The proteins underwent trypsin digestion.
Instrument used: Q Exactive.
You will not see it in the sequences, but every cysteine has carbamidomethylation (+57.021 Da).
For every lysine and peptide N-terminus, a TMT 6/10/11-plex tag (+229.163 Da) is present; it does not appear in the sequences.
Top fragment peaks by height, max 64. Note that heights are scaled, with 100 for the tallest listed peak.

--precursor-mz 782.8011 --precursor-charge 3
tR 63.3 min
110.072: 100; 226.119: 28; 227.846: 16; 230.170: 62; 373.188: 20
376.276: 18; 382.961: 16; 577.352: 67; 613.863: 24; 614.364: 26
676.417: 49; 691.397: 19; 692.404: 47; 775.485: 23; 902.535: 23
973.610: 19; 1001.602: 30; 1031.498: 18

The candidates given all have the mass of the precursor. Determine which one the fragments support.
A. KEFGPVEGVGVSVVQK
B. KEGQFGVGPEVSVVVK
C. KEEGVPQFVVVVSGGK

Answer: C
Matching b and y ions: 1 for A, 1 for B and 8 for C.

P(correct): 0.99
Annotated peaks: 376.276 [y1 +K], 577.352 [y4 +SGG], 676.417 [y5 +V], 775.485 [y6 +V], 973.610 [y8 +VV], 902.535 [b4], 1001.602 [b5 +V], 613.863 [b7(2+) +PQ], 226.119 [PQ internal], 373.188 [PQF internal], 230.170 [intact tag], 614.364 [b7(2+)+i]